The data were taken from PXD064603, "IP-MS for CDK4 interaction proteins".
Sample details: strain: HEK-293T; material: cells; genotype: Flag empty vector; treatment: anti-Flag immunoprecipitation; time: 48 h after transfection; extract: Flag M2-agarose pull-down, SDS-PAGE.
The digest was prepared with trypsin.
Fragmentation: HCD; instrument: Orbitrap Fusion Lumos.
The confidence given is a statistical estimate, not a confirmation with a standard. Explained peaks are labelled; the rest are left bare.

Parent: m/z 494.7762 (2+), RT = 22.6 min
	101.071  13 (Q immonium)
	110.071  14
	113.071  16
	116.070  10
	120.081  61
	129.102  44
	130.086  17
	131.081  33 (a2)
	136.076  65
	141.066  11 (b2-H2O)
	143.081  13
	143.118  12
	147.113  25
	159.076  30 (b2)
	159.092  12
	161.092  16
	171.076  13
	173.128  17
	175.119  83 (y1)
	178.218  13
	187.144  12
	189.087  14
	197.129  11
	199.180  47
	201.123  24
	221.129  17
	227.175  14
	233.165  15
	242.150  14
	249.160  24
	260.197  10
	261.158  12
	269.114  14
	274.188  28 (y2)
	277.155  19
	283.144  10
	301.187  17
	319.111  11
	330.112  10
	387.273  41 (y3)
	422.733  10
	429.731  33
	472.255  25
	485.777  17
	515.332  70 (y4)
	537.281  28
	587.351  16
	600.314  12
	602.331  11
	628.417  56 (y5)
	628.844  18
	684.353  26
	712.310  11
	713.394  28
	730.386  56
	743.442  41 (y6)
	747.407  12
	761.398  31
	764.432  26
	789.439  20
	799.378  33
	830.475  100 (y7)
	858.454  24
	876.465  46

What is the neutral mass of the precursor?
From (m/z − 1.00728) × 2 we get 987.538 Da.

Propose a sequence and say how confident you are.
GTSDLQLVR
ID confidence: very strong